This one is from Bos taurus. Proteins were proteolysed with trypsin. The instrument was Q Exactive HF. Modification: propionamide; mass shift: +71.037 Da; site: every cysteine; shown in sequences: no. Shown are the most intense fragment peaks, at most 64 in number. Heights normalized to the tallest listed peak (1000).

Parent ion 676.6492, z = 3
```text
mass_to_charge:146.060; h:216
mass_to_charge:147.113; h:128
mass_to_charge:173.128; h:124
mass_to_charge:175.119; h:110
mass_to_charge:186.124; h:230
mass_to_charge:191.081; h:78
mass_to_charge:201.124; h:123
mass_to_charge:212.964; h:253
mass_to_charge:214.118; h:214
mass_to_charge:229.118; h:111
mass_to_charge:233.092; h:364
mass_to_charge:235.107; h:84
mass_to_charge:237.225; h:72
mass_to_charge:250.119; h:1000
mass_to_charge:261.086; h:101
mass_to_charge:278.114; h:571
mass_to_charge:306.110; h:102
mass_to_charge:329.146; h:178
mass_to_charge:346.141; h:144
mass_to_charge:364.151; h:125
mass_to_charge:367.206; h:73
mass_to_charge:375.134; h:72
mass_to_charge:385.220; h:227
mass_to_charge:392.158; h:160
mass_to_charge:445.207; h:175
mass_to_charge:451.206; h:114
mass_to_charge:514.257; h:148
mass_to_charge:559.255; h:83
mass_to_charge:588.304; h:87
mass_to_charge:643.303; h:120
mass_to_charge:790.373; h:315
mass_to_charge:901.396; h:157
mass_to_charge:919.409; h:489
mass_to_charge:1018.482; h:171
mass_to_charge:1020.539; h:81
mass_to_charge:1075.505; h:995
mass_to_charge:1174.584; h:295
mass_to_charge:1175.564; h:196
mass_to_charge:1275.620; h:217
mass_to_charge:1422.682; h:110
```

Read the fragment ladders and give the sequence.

The precursor appears at m/z 676.6492 with charge 3+; its neutral mass is 2026.926 Da.

The y series goes from the C-terminus, and its starting value is water plus a proton (19.018):
y1 147.113: +128.095 = K
y3 385.220: +238.107 = a gap that could be H + T
y4 514.257: +129.037 = E
y5 643.303: +129.046 = E
y6 790.373: +147.070 = F
y7 919.409: +129.036 = E
y8 1018.482: +99.073 = V
y9 1075.505: +57.023 = G
y10 1174.584: +99.079 = V
y11 1275.620: +101.036 = T
y12 1422.682: +147.062 = F
How far from the last y ion to MH+? 605.25 = an open gap

b-ion ladder, read starting at the N-terminus, from a single proton (1.007):
b2 278.114: +277.107 = a gap that could be N + Y
b3 392.158: +114.044 = N

Joining the ladders at b 392.158 and y 1422.682: 214.10 = a gap that could be D + V

So far the sequence reads <277.107>N<214.10>FTVGVEFEE<238.107>K, with masses in place of the unread parts.

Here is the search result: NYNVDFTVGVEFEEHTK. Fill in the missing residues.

Gap 277.107 -> NY (277.106)
Gap 214.10 -> VD (214.095)
Gap 238.107 -> HT (238.107)
Peptide mass: 2026.927 Da (calculated).

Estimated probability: 99%
What each peak is:
* 147.113 = y1
* 173.128 = internal TV-CO
* 186.124 = internal NV-CO
* 201.124 = internal TV
* 214.118 = internal NV
* 229.118 = internal VE
* 250.119 = a2
* 261.086 = b2-NH3
* 278.114 = b2
* 329.146 = internal NVD
* 346.141 = internal DFT-H2O
* 364.151 = internal DFT
* 367.206 = y3-H2O
* 375.134 = b3-NH3
* 385.220 = y3
* 392.158 = b3
* 451.206 = y7-H2O++
* 514.257 = y4
* 643.303 = y5
* 790.373 = y6
* 901.396 = y7-H2O
* 919.409 = y7
* 1018.482 = y8
* 1075.505 = y9
* 1174.584 = y10
* 1275.620 = y11
* 1422.682 = y12